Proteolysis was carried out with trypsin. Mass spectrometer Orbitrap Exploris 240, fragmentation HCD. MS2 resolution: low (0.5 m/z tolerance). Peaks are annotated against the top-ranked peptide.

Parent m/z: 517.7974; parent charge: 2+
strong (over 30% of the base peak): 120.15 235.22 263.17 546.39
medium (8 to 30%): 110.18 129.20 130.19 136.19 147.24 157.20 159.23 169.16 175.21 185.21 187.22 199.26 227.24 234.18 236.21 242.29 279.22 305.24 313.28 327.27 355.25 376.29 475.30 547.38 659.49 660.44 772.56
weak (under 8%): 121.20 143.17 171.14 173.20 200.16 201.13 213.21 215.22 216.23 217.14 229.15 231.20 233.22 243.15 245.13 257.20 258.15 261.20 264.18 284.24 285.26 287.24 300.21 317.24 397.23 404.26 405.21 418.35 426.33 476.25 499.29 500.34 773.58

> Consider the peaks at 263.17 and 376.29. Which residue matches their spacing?
The gap amounts to 113.12; the matching residue is leucine or isoleucine (L/I) at residue mass 113.08.

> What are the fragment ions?
120.15 is immonium F, 129.20 is y1-18, 130.19 is y1-17, 147.24 is y1, 216.23 is y2-18, 217.14 is y2-17, 234.18 is y2, 235.22 is a2, 245.13 is b2-18, 263.17 is b2, 287.24 is y3-18, 305.24 is y3, 376.29 is b3, 418.35 is y4, 475.30 is y5, 476.25 is y5 M+1, 546.39 is y6, 547.38 is y6 M+1, 659.49 is y7, 660.44 is y7 M+1, 772.56 is y8

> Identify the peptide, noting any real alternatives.
- DFLIAGLASK, confident